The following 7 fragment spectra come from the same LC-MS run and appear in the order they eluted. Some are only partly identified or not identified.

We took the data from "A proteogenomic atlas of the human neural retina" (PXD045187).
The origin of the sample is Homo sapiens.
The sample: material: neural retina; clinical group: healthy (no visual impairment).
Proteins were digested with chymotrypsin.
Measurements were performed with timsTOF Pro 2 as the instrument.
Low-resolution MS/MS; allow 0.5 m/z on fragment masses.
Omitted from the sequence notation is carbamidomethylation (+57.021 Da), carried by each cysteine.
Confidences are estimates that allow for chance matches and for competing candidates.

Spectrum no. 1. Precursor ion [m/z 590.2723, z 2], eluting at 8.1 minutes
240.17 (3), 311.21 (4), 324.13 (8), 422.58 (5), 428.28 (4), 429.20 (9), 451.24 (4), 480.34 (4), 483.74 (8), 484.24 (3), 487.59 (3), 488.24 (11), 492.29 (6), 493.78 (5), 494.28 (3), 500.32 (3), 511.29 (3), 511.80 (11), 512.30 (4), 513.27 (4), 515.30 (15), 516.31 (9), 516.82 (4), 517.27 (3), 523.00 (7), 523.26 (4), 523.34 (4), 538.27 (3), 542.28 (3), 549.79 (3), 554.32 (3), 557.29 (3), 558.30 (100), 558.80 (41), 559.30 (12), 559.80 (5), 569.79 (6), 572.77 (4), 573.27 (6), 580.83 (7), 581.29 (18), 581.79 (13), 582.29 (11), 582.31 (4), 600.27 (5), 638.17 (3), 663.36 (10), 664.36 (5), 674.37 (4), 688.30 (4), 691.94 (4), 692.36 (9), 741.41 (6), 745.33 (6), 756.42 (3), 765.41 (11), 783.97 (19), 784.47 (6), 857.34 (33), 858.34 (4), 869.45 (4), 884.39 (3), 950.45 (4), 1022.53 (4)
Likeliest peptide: SREDAEGRLM[+15.9949] - highly likely, 90%
What each peak is:
240.17 (3) [unknown], 311.21 (4) [y5++], 324.13 (8) [unknown], 422.58 (5) [unknown], 428.28 (4) [unknown], 429.20 (9) [unknown], 451.24 (4) [unknown], 480.34 (4) [unknown], 483.74 (8) [unknown], 484.24 (3) [unknown], 487.59 (3) [unknown], 488.24 (11) [b4+], 492.29 (6) [y4+], 493.78 (5) [unknown], 494.28 (3) [unknown], 500.32 (3) [unknown], 511.29 (3) [unknown], 511.80 (11) [unknown], 512.30 (4) [unknown], 513.27 (4) [unknown], 515.30 (15) [unknown], 516.31 (9) [unknown], 516.82 (4) [unknown], 517.27 (3) [unknown], 523.00 (7) [unknown], 523.26 (4) [unknown], 523.34 (4) [unknown], 538.27 (3) [unknown], 542.28 (3) [b5-NH3+], 549.79 (3) [unknown], 554.32 (3) [unknown], 557.29 (3) [unknown], 558.30 (100) [unknown], 558.80 (41) [unknown], 559.30 (12) [b5+], 559.80 (5) [unknown], 569.79 (6) [unknown], 572.77 (4) [unknown], 573.27 (6) [unknown], 580.83 (7) [unknown], 581.29 (18) [precursor-H2O++], 581.79 (13) [unknown], 582.29 (11) [unknown], 582.31 (4) [unknown], 600.27 (5) [unknown], 638.17 (3) [unknown], 663.36 (10) [unknown], 664.36 (5) [unknown], 674.37 (4) [y6-H2O+], 688.30 (4) [b6+], 691.94 (4) [unknown], 692.36 (9) [y6+], 741.41 (6) [unknown], 745.33 (6) [b7+], 756.42 (3) [unknown], 765.41 (11) [unknown], 783.97 (19) [unknown], 784.47 (6) [unknown], 857.34 (33) [unknown], 858.34 (4) [unknown], 869.45 (4) [unknown], 884.39 (3) [b8-NH3+], 950.45 (4) [unknown], 1022.53 (4) [unknown]

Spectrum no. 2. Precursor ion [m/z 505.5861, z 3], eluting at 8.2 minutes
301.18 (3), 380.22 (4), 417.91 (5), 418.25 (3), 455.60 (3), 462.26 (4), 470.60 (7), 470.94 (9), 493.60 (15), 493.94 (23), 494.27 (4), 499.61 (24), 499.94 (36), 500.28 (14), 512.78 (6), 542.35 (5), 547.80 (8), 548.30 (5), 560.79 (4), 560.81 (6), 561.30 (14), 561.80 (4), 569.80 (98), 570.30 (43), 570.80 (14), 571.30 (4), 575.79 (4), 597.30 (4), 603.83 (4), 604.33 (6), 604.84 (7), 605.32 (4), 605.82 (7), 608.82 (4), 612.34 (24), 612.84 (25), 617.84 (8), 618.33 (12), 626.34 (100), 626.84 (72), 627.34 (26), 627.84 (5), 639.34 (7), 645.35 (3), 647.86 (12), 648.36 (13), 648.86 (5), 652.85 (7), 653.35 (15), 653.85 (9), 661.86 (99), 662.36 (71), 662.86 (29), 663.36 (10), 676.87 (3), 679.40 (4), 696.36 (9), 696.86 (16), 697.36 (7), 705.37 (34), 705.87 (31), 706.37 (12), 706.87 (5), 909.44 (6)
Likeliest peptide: DGKIKHEDTNLASS - more likely than not, 75%; else DGKLKHEDTNLASS - less likely, 25%
I/L variants: identical fragment masses.
What each peak is, assuming the first:
301.18 (3) [b3+], 380.22 (4) [unknown], 417.91 (5) [unknown], 418.25 (3) [unknown], 455.60 (3) [unknown], 462.26 (4) [b8++], 470.60 (7) [unknown], 470.94 (9) [b13+++], 493.60 (15) [unknown], 493.94 (23) [unknown], 494.27 (4) [unknown], 499.61 (24) [unknown], 499.94 (36) [precursor-H2O+++], 500.28 (14) [unknown], 512.78 (6) [b9++], 542.35 (5) [b5+], 547.80 (8) [unknown], 548.30 (5) [unknown], 560.79 (4) [unknown], 560.81 (6) [unknown], 561.30 (14) [unknown], 561.80 (4) [unknown], 569.80 (98) [b10++], 570.30 (43) [unknown], 570.80 (14) [unknown], 571.30 (4) [unknown], 575.79 (4) [unknown], 597.30 (4) [unknown], 603.83 (4) [unknown], 604.33 (6) [unknown], 604.84 (7) [unknown], 605.32 (4) [unknown], 605.82 (7) [unknown], 608.82 (4) [unknown], 612.34 (24) [unknown], 612.84 (25) [unknown], 617.84 (8) [unknown], 618.33 (12) [unknown], 626.34 (100) [b11++], 626.84 (72) [unknown], 627.34 (26) [unknown], 627.84 (5) [unknown], 639.34 (7) [unknown], 645.35 (3) [unknown], 647.86 (12) [unknown], 648.36 (13) [unknown], 648.86 (5) [unknown], 652.85 (7) [unknown], 653.35 (15) [unknown], 653.85 (9) [unknown], 661.86 (99) [b12++], 662.36 (71) [unknown], 662.86 (29) [unknown], 663.36 (10) [unknown], 676.87 (3) [unknown], 679.40 (4) [b6+], 696.36 (9) [b13-H2O++], 696.86 (16) [unknown], 697.36 (7) [unknown], 705.37 (34) [b13++], 705.87 (31) [unknown], 706.37 (12) [unknown], 706.87 (5) [unknown], 909.44 (6) [unknown]

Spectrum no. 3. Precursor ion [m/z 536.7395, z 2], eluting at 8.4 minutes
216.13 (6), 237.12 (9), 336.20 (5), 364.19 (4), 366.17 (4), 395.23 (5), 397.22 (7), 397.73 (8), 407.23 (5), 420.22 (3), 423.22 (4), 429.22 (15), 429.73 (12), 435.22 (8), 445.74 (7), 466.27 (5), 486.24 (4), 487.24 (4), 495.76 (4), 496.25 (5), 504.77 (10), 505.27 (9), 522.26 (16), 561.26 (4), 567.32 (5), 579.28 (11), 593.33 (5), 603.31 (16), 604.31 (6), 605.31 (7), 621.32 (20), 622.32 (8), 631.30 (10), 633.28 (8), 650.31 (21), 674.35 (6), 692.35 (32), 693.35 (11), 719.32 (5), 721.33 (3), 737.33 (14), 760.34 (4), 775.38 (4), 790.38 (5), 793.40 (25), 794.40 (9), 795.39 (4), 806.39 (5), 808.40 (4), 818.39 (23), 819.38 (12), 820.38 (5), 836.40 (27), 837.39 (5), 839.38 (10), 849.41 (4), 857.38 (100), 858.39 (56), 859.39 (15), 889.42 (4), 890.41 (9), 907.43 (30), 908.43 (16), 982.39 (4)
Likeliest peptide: TNPEHASVAM[+15.9949] - almost certain, 99%
What each peak is:
216.13 (6) [b2+], 237.12 (9) [y2+], 336.20 (5) [y3+], 364.19 (4) [unknown], 366.17 (4) [unknown], 395.23 (5) [unknown], 397.22 (7) [unknown], 397.73 (8) [unknown], 407.23 (5) [unknown], 420.22 (3) [unknown], 423.22 (4) [y4+], 429.22 (15) [y8++], 429.73 (12) [unknown], 435.22 (8) [unknown], 445.74 (7) [unknown], 466.27 (5) [unknown], 486.24 (4) [y9++], 487.24 (4) [unknown], 495.76 (4) [unknown], 496.25 (5) [unknown], 504.77 (10) [unknown], 505.27 (9) [unknown], 522.26 (16) [unknown], 561.26 (4) [b5-H2O+], 567.32 (5) [unknown], 579.28 (11) [b5+], 593.33 (5) [unknown], 603.31 (16) [unknown], 604.31 (6) [unknown], 605.31 (7) [unknown], 621.32 (20) [unknown], 622.32 (8) [unknown], 631.30 (10) [y6+], 633.28 (8) [b6-NH3+], 650.31 (21) [b6+], 674.35 (6) [unknown], 692.35 (32) [unknown], 693.35 (11) [unknown], 719.32 (5) [b7-H2O+], 721.33 (3) [unknown], 737.33 (14) [b7+], 760.34 (4) [y7+], 775.38 (4) [unknown], 790.38 (5) [unknown], 793.40 (25) [unknown], 794.40 (9) [unknown], 795.39 (4) [unknown], 806.39 (5) [unknown], 808.40 (4) [a8+], 818.39 (23) [b8-H2O+], 819.38 (12) [unknown], 820.38 (5) [unknown], 836.40 (27) [b8+], 837.39 (5) [b8+ iso1], 839.38 (10) [y8-H2O+], 849.41 (4) [unknown], 857.38 (100) [y8+], 858.39 (56) [y8+ iso1], 859.39 (15) [unknown], 889.42 (4) [b9-H2O+], 890.41 (9) [b9-NH3+], 907.43 (30) [b9+], 908.43 (16) [b9+ iso1], 982.39 (4) [unknown]

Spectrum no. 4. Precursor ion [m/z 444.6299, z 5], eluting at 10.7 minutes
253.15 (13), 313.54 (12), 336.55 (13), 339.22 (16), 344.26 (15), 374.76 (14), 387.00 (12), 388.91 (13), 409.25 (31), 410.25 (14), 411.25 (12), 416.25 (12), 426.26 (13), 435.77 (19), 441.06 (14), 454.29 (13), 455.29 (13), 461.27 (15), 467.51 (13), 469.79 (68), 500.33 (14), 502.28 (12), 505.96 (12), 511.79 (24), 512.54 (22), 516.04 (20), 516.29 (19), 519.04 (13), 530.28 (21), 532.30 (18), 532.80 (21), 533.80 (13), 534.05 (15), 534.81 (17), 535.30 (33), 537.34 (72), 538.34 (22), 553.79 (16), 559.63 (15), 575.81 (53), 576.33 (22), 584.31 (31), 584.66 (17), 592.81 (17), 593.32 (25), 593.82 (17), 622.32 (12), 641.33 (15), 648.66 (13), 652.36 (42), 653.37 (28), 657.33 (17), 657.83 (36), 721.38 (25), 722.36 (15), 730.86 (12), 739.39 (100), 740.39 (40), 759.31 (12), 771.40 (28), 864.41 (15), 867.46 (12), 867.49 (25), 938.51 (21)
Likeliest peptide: SAKEKSKFEDMAKSDKARY - almost certain, 99%
What each peak is:
253.15 (13) [unknown], 313.54 (12) [unknown], 336.55 (13) [unknown], 339.22 (16) [unknown], 344.26 (15) [unknown], 374.76 (14) [unknown], 387.00 (12) [unknown], 388.91 (13) [unknown], 409.25 (31) [y3+], 410.25 (14) [unknown], 411.25 (12) [unknown], 416.25 (12) [b4+], 426.26 (13) [unknown], 435.77 (19) [unknown], 441.06 (14) [unknown], 454.29 (13) [unknown], 455.29 (13) [unknown], 461.27 (15) [unknown], 467.51 (13) [unknown], 469.79 (68) [y8++], 500.33 (14) [unknown], 502.28 (12) [unknown], 505.96 (12) [unknown], 511.79 (24) [unknown], 512.54 (22) [unknown], 516.04 (20) [unknown], 516.29 (19) [a5+], 519.04 (13) [unknown], 530.28 (21) [unknown], 532.30 (18) [unknown], 532.80 (21) [unknown], 533.80 (13) [unknown], 534.05 (15) [unknown], 534.81 (17) [unknown], 535.30 (33) [y9++], 537.34 (72) [y4+], 538.34 (22) [y4+ iso1], 553.79 (16) [unknown], 559.63 (15) [unknown], 575.81 (53) [b10++], 576.33 (22) [unknown], 584.31 (31) [unknown], 584.66 (17) [unknown], 592.81 (17) [y10++], 593.32 (25) [unknown], 593.82 (17) [unknown], 622.32 (12) [unknown], 641.33 (15) [b11++], 648.66 (13) [unknown], 652.36 (42) [y5+], 653.37 (28) [unknown], 657.33 (17) [y11++], 657.83 (36) [unknown], 721.38 (25) [y6-H2O+], 722.36 (15) [unknown], 730.86 (12) [y12++], 739.39 (100) [y6+], 740.39 (40) [y6+ iso1], 759.31 (12) [unknown], 771.40 (28) [unknown], 864.41 (15) [unknown], 867.46 (12) [unknown], 867.49 (25) [y7+], 938.51 (21) [y8+]

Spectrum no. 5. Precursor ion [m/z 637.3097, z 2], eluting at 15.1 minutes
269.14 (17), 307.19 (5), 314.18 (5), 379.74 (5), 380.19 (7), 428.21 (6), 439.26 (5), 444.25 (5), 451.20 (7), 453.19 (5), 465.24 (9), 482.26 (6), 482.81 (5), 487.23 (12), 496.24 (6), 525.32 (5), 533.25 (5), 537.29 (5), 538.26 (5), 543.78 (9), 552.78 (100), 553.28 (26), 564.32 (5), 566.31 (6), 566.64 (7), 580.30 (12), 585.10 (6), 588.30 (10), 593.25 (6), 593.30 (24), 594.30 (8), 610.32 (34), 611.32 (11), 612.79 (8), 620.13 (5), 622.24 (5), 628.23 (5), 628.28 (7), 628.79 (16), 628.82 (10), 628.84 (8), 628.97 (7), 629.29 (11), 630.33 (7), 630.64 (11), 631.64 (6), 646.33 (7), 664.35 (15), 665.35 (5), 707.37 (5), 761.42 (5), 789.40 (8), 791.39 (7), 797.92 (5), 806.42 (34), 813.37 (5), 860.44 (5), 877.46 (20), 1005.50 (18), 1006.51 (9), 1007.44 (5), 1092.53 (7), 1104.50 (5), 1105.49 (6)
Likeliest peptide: QPQQQPVAQSY - almost certain, 99%
What each peak is:
269.14 (17) [y2+], 307.19 (5) [unknown], 314.18 (5) [unknown], 379.74 (5) [unknown], 380.19 (7) [y3-NH3+], 428.21 (6) [unknown], 439.26 (5) [unknown], 444.25 (5) [unknown], 451.20 (7) [y4-NH3+], 453.19 (5) [unknown], 465.24 (9) [b4-NH3+], 482.26 (6) [b4+], 482.81 (5) [unknown], 487.23 (12) [unknown], 496.24 (6) [unknown], 525.32 (5) [unknown], 533.25 (5) [unknown], 537.29 (5) [unknown], 538.26 (5) [unknown], 543.78 (9) [unknown], 552.78 (100) [unknown], 553.28 (26) [unknown], 564.32 (5) [unknown], 566.31 (6) [unknown], 566.64 (7) [unknown], 580.30 (12) [unknown], 585.10 (6) [unknown], 588.30 (10) [unknown], 593.25 (6) [unknown], 593.30 (24) [b5-NH3+], 594.30 (8) [b5-NH3+ iso1], 610.32 (34) [b5+], 611.32 (11) [b5+ iso1], 612.79 (8) [unknown], 620.13 (5) [unknown], 622.24 (5) [unknown], 628.23 (5) [unknown], 628.28 (7) [precursor-H2O++], 628.79 (16) [unknown], 628.82 (10) [unknown], 628.84 (8) [unknown], 628.97 (7) [unknown], 629.29 (11) [precursor-NH3++], 630.33 (7) [unknown], 630.64 (11) [unknown], 631.64 (6) [unknown], 646.33 (7) [y6-H2O+], 664.35 (15) [y6+], 665.35 (5) [y6+ iso1], 707.37 (5) [b6+], 761.42 (5) [unknown], 789.40 (8) [b7-NH3+], 791.39 (7) [unknown], 797.92 (5) [unknown], 806.42 (34) [b7+], 813.37 (5) [unknown], 860.44 (5) [b8-NH3+], 877.46 (20) [b8+], 1005.50 (18) [b9+], 1006.51 (9) [b9+ iso1], 1007.44 (5) [unknown], 1092.53 (7) [b10+], 1104.50 (5) [unknown], 1105.49 (6) [unknown]

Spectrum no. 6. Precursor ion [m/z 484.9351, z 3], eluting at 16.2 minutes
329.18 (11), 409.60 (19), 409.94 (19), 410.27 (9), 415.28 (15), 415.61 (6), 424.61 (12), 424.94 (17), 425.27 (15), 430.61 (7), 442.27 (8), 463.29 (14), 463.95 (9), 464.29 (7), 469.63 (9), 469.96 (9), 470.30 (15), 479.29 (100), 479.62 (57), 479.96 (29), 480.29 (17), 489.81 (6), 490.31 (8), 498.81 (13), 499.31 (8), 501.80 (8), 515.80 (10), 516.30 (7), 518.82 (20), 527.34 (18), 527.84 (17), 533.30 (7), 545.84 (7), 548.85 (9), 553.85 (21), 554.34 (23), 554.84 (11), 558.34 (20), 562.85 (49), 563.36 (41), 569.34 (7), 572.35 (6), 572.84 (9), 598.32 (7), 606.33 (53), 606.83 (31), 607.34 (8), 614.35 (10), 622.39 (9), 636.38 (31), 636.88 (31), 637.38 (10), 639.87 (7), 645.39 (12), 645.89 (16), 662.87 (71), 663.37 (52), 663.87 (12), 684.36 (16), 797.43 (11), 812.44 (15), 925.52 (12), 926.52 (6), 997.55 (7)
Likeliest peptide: KINNRIADKAFY - almost certain, 99%
What each peak is:
329.18 (11) [y2+], 409.60 (19) [unknown], 409.94 (19) [unknown], 410.27 (9) [unknown], 415.28 (15) [unknown], 415.61 (6) [unknown], 424.61 (12) [unknown], 424.94 (17) [unknown], 425.27 (15) [unknown], 430.61 (7) [unknown], 442.27 (8) [a4+ or y11+++], 463.29 (14) [b8++], 463.95 (9) [unknown], 464.29 (7) [unknown], 469.63 (9) [unknown], 469.96 (9) [unknown], 470.30 (15) [b4+], 479.29 (100) [precursor-H2O+++], 479.62 (57) [unknown], 479.96 (29) [unknown], 480.29 (17) [unknown], 489.81 (6) [unknown], 490.31 (8) [unknown], 498.81 (13) [unknown], 499.31 (8) [unknown], 501.80 (8) [unknown], 515.80 (10) [unknown], 516.30 (7) [unknown], 518.82 (20) [unknown], 527.34 (18) [b9++], 527.84 (17) [unknown], 533.30 (7) [unknown], 545.84 (7) [unknown], 548.85 (9) [unknown], 553.85 (21) [unknown], 554.34 (23) [unknown], 554.84 (11) [unknown], 558.34 (20) [unknown], 562.85 (49) [b10++], 563.36 (41) [unknown], 569.34 (7) [unknown], 572.35 (6) [unknown], 572.84 (9) [unknown], 598.32 (7) [unknown], 606.33 (53) [y10++], 606.83 (31) [unknown], 607.34 (8) [unknown], 614.35 (10) [unknown], 622.39 (9) [unknown], 636.38 (31) [b11++], 636.88 (31) [unknown], 637.38 (10) [unknown], 639.87 (7) [unknown], 645.39 (12) [unknown], 645.89 (16) [unknown], 662.87 (71) [y11++], 663.37 (52) [unknown], 663.87 (12) [unknown], 684.36 (16) [unknown], 797.43 (11) [unknown], 812.44 (15) [unknown], 925.52 (12) [b8+], 926.52 (6) [b8+ iso1], 997.55 (7) [unknown]

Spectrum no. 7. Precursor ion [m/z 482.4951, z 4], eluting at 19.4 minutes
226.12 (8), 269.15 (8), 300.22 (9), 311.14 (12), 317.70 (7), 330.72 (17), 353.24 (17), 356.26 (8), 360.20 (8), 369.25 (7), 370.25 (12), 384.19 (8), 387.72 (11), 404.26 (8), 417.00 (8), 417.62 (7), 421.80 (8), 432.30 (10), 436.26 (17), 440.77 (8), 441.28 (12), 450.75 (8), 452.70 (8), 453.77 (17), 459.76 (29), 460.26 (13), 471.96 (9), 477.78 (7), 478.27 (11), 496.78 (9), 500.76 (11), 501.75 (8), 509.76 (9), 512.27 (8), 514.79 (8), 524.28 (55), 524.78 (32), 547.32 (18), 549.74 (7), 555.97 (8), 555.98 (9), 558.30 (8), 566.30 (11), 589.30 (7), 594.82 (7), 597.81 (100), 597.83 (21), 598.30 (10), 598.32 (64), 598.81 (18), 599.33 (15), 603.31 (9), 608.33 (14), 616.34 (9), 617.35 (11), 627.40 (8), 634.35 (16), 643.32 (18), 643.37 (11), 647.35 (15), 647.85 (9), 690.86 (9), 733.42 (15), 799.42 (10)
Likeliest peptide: DFRKSVFEEEVRETR - almost certain, 99%
What each peak is:
226.12 (8) [unknown], 269.15 (8) [unknown], 300.22 (9) [unknown], 311.14 (12) [unknown], 317.70 (7) [b5++], 330.72 (17) [unknown], 353.24 (17) [unknown], 356.26 (8) [unknown], 360.20 (8) [unknown], 369.25 (7) [unknown], 370.25 (12) [unknown], 384.19 (8) [unknown], 387.72 (11) [unknown], 404.26 (8) [unknown], 417.00 (8) [unknown], 417.62 (7) [unknown], 421.80 (8) [unknown], 432.30 (10) [unknown], 436.26 (17) [unknown], 440.77 (8) [b7++], 441.28 (12) [unknown], 450.75 (8) [unknown], 452.70 (8) [unknown], 453.77 (17) [unknown], 459.76 (29) [y7++], 460.26 (13) [unknown], 471.96 (9) [unknown], 477.78 (7) [unknown], 478.27 (11) [precursor-H2O++++], 496.78 (9) [unknown], 500.76 (11) [unknown], 501.75 (8) [unknown], 509.76 (9) [unknown], 512.27 (8) [unknown], 514.79 (8) [unknown], 524.28 (55) [y8++], 524.78 (32) [unknown], 547.32 (18) [b4+], 549.74 (7) [unknown], 555.97 (8) [unknown], 555.98 (9) [unknown], 558.30 (8) [unknown], 566.30 (11) [unknown], 589.30 (7) [unknown], 594.82 (7) [unknown], 597.81 (100) [y9++], 597.83 (21) [unknown], 598.30 (10) [unknown], 598.32 (64) [unknown], 598.81 (18) [unknown], 599.33 (15) [unknown], 603.31 (9) [unknown], 608.33 (14) [unknown], 616.34 (9) [b5-H2O+], 617.35 (11) [b5-NH3+], 627.40 (8) [unknown], 634.35 (16) [b5+ or b10++], 643.32 (18) [y5-NH3+], 643.37 (11) [unknown], 647.35 (15) [y10++], 647.85 (9) [unknown], 690.86 (9) [y11++], 733.42 (15) [b6+], 799.42 (10) [unknown]